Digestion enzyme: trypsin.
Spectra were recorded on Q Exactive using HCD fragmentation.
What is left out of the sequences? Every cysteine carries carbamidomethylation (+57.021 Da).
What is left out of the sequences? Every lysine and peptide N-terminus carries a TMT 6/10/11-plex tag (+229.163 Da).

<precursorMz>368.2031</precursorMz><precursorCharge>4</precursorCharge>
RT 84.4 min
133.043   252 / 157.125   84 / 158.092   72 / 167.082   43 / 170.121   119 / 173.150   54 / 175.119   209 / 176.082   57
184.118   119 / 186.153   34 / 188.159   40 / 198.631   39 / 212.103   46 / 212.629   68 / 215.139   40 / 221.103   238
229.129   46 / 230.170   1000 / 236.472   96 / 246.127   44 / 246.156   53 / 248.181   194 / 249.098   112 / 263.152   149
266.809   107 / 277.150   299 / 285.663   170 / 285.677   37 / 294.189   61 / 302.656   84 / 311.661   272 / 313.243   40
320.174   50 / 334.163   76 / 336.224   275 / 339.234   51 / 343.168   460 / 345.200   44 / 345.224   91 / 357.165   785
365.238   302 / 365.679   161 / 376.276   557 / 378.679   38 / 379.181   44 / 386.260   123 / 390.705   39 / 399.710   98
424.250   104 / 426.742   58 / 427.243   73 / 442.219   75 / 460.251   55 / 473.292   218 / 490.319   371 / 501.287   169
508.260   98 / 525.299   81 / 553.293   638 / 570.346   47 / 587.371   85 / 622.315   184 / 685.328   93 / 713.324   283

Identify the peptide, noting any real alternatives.
1. HGECIGPNK (99%)

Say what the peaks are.
cleaved tag 230.170 | b4++ 357.165 | b3+ 553.293 | y1+ 376.276 | y2+ 490.319 | b3++ 277.150 | b4+ 713.324 | imm C(cam) 133.043 | y2-NH3+ 473.292 | b1++ 184.118 | b2+ 424.250 | a4+ 685.328 | y3+ 587.371 | a3+ 525.299 | b6++ 442.219 | b2++ 212.629 | y3++ 294.189 | a1+ 339.234 | y3-NH3+ 570.346 | y3-NH3++ 285.677

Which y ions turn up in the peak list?
y1, y2 and y3.

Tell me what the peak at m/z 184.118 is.
m/z 184.118 is labelled b1++, which refers to the first residue (H), charge 2+.

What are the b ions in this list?
b1, b2, b3, b4 and b6.

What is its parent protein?
Nephronectin (NPNT, Q6UXI9), residues 66 to 74.